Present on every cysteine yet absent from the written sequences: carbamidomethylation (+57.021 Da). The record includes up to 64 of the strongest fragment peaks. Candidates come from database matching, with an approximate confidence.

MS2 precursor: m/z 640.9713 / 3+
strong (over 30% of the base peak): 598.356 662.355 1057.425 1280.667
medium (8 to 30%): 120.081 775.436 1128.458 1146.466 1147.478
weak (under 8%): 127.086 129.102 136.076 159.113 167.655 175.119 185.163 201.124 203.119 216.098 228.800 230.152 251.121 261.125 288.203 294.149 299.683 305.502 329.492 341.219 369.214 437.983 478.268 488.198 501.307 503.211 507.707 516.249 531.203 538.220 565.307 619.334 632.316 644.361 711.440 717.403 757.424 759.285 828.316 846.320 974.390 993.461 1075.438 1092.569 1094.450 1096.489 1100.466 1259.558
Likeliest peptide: FMDHPMSQTALPSALM[Oxidation]K
Posterior probability: 99%
Formula: C83H133N21O25S3 | Monoisotopic mass: 1919.8944 Da | Precursor mass error: -1.2 ppm | Bonds covered: 10 of 16 | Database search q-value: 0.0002
Labelled peaks:
ion	m/z
y2	294.149
y4	478.268
y5	565.307
y6	662.355
y7	775.436
b4	531.203
b6	759.285
b7	846.320
b8	974.390
b9	1075.438
b9^2+	538.220
b10	1146.466
b11	1259.558
y1-H2O	129.102
y2-CH4SO	230.152
y5-CH4SO	501.307
y6-CH4SO	598.356
y7-CH4SO	711.440
y7-H2O	757.424
b7-H2O	828.316
b9-H2O	1057.425
b10-H2O	1128.458
a2	251.121
a4	503.211
int. SQ	216.098
int. LM[Oxidation]	261.125
int. ALPS	369.214
int. PSALM[Oxidation]	516.249
imm F	120.081
b10 isotope	1147.478

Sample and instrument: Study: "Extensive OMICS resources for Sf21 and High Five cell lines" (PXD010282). The study's record names Spodoptera frugiperda and Trichoplusia ni. Conditions of this sample: strain: High Five; material: cells; extract: tryptic peptides, high pH reversed-phase prefractionated; method: MaxQuant Andromeda peak list, HCD FTMS. Proteolysis: trypsin. Fragment peaks have been charge-reduced to 1+ wherever their charge could be determined.